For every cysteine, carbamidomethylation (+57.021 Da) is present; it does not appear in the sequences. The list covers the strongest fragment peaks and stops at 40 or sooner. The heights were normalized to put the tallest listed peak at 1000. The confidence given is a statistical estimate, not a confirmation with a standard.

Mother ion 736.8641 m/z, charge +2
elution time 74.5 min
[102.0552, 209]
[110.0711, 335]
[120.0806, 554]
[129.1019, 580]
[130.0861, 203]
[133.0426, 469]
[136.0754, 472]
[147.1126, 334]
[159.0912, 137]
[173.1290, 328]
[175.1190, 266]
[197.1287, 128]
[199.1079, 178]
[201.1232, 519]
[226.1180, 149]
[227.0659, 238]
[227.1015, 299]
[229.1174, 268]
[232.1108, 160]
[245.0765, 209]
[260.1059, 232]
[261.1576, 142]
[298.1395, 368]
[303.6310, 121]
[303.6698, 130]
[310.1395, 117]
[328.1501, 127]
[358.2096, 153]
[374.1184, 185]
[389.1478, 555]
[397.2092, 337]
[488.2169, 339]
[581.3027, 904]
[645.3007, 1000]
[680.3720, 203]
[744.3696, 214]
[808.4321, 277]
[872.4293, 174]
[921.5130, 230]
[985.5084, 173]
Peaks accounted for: 175.1190 = y1; 645.3007 = y5; 744.3696 = y6; 872.4293 = y7; 985.5084 = y8; 229.1174 = b2; 389.1478 = b3; 488.2169 = b4; 581.3027 = y5-CH4SO; 680.3720 = y6-CH4SO; 808.4321 = y7-CH4SO; 921.5130 = y8-CH4SO; 201.1232 = a2; 102.0552 = imm. E; 133.0426 = imm. C(cam)
Likeliest peptide: DICVIQVPPEM(+15.99)R
Assignment confidence: very strong, 99%
Modified residues: oxidation on M11
Elemental formula: C62H105N17O20S2
Calculated mass: 1471.7163 Da
Precursor mass error: -1.8 ppm
Taxon: Homo sapiens
Observed mass: 1471.714 Da

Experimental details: The study covers Caenorhabditis elegans and Homo sapiens. Protein cleavage by trypsin. The measurements used Q Exactive HF as the mass spectrometer and HCD for fragmentation.